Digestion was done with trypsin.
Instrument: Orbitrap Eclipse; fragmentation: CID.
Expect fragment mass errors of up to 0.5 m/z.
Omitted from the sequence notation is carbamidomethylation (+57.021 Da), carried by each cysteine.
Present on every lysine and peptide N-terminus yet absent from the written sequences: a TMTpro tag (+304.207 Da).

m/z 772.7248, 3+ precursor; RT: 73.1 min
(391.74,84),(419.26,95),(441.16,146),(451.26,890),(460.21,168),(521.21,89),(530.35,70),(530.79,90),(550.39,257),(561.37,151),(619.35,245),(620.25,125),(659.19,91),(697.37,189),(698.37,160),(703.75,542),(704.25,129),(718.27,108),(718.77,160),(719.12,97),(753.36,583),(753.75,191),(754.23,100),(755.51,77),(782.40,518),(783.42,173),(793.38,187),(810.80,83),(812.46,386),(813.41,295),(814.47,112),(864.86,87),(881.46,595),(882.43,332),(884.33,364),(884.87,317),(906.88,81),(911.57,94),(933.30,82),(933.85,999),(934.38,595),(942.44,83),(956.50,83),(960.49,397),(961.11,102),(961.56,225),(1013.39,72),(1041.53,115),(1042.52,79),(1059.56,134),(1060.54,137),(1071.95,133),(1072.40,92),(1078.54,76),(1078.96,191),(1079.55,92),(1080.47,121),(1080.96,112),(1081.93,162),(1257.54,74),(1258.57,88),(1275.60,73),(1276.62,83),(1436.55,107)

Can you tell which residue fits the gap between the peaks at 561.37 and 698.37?
Gap: 137.00 | Match: histidine (H) | Residue mass: 137.06

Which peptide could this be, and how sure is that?
  TVGGYVCSEVFDHTSVVR, high

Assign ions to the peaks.
460.21 is y4, 561.37 is y5 +T, 698.37 is y6 +H, 813.41 is y7 +D, 960.49 is y8 +F, 1059.56 is y9 +V, 530.35 is y9^2, 1275.60 is y11 +SE, 718.77 is y12^2 +C, 906.88 is y16^2, 619.35 is b4, 782.40 is b5 +Y, 881.46 is b6 +V, 1041.53 is b7 +C, 1257.54 is b9 +SE, 942.44 is y8-H2O, 1258.57 is y11-NH3, 521.21 is y9-H2O^2 or b7^2, 620.25 is b4 isotope, 783.42 is b5 isotope, 814.47 is y7 isotope, 882.43 is b6 isotope

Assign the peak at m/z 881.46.
You are looking at b6 at m/z 881.46, which corresponds to the first 6 residues (TVGGYV), charge 1+.

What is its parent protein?
phospholipase C (KY5_5660, A0A291QGJ5), residues 432 to 449.

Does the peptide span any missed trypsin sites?
Zero missed sites.

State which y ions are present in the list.
y4, y5, y6, y7, y8, y9, y11, y12 and y16.